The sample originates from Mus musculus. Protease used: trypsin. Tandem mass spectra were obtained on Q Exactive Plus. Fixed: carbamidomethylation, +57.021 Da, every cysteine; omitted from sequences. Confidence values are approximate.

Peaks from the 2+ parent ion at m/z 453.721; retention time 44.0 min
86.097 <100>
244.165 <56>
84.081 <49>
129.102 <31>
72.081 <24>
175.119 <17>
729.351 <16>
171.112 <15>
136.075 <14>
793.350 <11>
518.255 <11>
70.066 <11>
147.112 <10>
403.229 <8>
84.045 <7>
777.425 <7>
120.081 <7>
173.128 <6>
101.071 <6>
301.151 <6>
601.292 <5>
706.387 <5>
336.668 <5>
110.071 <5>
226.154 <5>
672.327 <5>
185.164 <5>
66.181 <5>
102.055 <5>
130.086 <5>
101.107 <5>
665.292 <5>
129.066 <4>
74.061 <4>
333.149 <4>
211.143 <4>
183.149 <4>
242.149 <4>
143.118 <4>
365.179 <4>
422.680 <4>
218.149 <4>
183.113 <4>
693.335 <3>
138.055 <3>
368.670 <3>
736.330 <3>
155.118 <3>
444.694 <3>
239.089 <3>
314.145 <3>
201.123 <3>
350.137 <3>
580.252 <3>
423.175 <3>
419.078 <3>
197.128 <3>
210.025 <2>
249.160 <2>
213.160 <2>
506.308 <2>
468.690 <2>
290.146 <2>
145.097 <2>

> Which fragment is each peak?
175.119 y1 +R | 290.146 y2 +D | 403.229 y3 +L | 518.255 y4 +D | 665.292 y5 +M(ox) | 333.149 y5++ | 736.330 y6 +A | 368.670 y6++ | 793.350 y7 +G | 171.112 b2 +LG | 242.149 b3 +A | 601.292 y5-CH4SO | 301.151 y5-CH4SO++ | 672.327 y6-CH4SO | 336.668 y6-CH4SO++ | 729.351 y7-CH4SO | 143.118 a2 | 86.097 imm(L/I)

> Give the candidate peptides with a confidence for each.
1. LGAM(ox)DLDR	99%

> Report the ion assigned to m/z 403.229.
The ion at m/z 403.229 is y3, corresponding to the last 3 residues (LDR), charge 1+.